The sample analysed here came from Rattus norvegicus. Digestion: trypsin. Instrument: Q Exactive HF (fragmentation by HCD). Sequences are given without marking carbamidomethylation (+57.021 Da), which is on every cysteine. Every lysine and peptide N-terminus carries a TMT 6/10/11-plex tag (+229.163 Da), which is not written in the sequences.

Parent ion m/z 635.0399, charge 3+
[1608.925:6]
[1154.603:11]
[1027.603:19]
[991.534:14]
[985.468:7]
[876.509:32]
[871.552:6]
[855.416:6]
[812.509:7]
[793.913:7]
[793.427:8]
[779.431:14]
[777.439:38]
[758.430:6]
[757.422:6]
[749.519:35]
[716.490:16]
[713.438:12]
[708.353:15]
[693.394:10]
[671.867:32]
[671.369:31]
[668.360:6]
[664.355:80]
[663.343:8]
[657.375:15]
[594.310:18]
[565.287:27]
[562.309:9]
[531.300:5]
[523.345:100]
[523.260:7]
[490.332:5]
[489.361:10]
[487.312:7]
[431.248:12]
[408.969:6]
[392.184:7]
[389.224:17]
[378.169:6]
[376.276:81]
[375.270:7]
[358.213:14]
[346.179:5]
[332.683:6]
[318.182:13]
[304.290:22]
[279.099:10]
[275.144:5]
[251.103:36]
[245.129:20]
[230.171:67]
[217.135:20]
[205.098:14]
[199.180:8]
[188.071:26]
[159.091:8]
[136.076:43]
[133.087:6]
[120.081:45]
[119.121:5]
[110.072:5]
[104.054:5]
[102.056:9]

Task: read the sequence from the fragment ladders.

At charge 3+, a precursor m/z of 635.0399 gives a neutral mass of 1902.098 Da.

y series, read from the C-terminus, beginning at water plus a proton (19.018):
y1 376.276: +357.258 = K(+229.16)
y2 523.345: +147.069 = F
y4 749.519: +226.174 = tentatively L/I + L/I
y6 1027.603: +278.084 = a gap consistent with D + Y, or M + M(+15.99)
How far from the last y ion to MH+? 875.50 = a gap, left open

b ladder, starting at 1.007 for a proton, read from the N-terminus:
b? 565.287: +564.280 = a gap, left open
b? 664.355: +99.068 = V
b? 777.439: +113.084 = L/I
b? 876.509: +99.070 = V
b? 991.534: +115.025 = tentatively D
b? 1154.603: +163.069 = Y

Result: [564.280]VLV[115.025]Y[226.174]FK, incomplete where a mass is shown. Mass does not tell L from I, so L stands for either.

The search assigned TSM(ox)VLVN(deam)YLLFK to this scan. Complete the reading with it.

- (tmt)-TSM(ox): calculated 564.278, observed 564.280
- N(deam): calculated 115.027, observed 115.025
- LL: calculated 226.168, observed 226.174
Calculated mass 1902.094 Da; observed 1902.098 Da.

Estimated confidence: secure
Assignments: 104.054 [imm(M)], 120.081 [imm(F)], 136.076 [imm(Y)], 230.171 [intact tag], 251.103 [internal N(deam)Y-28], 279.099 [internal N(deam)Y], 376.276 [y1], 378.169 [internal VN(deam)Y], 392.184 [internal N(deam)YL], 523.345 [y2], 565.287 [b3], 664.355 [b4], 713.438 [b5-64], 749.519 [y4], 777.439 [b5], 812.509 [b6-64], 876.509 [b6], 991.534 [b7], 1027.603 [y6], 1154.603 [b8]